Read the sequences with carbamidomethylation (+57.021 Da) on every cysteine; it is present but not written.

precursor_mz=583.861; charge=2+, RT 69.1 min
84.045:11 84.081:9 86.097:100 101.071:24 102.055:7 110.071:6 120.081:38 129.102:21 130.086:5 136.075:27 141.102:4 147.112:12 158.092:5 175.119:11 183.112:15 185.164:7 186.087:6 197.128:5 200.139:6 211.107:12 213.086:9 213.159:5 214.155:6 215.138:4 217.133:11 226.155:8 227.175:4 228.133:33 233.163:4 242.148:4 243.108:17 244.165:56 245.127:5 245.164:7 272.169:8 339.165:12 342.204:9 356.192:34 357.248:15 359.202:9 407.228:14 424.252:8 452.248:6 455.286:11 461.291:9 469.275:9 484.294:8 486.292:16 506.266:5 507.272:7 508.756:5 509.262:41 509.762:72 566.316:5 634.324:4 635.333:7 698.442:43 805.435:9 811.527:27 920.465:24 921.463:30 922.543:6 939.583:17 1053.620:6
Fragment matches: 147.112: y1, 244.165: y2, 357.248: y3, 486.292: y4, 698.442: y6, 811.527: y7, 939.583: y8, 1053.620: y9, 228.133: b2, 356.192: b3, 469.275: b4, 129.102: y1-H2O, 130.086: y1-NH3, 226.155: y2-H2O, 461.291: y8-H2O^2, 211.107: b2-NH3, 339.165: b3-NH3, 452.248: b4-NH3, 200.139: a2, 185.164: internal LV-CO, 213.159: internal LV, 214.155: internal QL-CO, 227.175: internal LL, 242.148: internal QL, 243.108: internal NQ, 342.204: internal LVE, 455.286: internal LLVE, 84.045: Imm-E-H2O, 84.081: Imm-K-NH3, 86.097: Imm-L/I, 101.071: Imm-Q, 102.055: Imm-E
Leading candidate: LNQLLVELPK
Confidence in the match: 0.99
Mods: none
Formula: C54H95N13O15
Calculated monoisotopic mass: 1165.7071 Da
Backbone bonds with an ion: 8 of 9
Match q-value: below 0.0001
Protein's organism: Nasonia vitripennis
Order not fixed by the main ion series: L5-V6

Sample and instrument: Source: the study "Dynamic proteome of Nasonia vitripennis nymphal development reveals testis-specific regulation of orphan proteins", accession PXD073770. Source organism: Nasonia vitripennis. Proteins were subjected to digestion with trypsin. The measurements were made on Q Exactive HF.